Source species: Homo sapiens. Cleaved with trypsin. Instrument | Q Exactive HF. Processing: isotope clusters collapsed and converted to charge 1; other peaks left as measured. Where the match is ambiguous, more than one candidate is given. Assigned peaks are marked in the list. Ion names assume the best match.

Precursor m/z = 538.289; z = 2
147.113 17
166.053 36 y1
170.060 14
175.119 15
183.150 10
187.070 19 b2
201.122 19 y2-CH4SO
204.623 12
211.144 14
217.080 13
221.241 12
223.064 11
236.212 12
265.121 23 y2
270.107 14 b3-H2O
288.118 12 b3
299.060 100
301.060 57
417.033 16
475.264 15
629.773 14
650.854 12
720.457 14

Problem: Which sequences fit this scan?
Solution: GETLLSPLVM(ox) (prob. 99%)

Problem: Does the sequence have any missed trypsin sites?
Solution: It has none.

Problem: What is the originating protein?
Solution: Tight junction protein 1 (TJP1, Q07157), residues 1690 to 1699.

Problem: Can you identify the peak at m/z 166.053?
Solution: m/z 166.053 is identified as y1, representing the last residue (M), charge 1+.